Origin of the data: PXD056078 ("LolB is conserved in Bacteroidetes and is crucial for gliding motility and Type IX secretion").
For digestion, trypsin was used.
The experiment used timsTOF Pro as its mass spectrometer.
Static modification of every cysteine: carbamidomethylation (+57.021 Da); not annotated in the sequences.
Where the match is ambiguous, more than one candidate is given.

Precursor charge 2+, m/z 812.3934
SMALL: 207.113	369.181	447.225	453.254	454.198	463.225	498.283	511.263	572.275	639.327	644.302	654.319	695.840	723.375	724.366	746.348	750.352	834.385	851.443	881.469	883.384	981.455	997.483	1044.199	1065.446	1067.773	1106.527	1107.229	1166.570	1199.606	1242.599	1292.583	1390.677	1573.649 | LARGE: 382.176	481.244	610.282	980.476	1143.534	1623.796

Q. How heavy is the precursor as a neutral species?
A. Mass (neutral) 1622.772 Da, computed as (m/z − 1.00728) × 2.

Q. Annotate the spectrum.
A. 447.225: y4 | 610.282: y5 +Y | 723.375: y6 +L | 980.476: y8 +EQ | 1143.534: y9 +Y | 572.275: y9++ | 1242.599: y10 +V | 382.176: b3 +SFF | 481.244: b4 +V | 644.302: b5 +Y | 1292.583: b10 | 207.113: a2

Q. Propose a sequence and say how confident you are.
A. SFFVYEQLYDANK, 0.99

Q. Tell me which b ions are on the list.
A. b3, b4, b5 and b10.

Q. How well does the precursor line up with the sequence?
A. The theoretical m/z is 812.3881, which gives an error of +6.5 ppm.

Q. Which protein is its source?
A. SusC/RagA family TonB-linked outer membrane protein (BKM63_08000, A0A1J7BVV5), residues 802 to 814 (other genes whose proteins hold it: 1).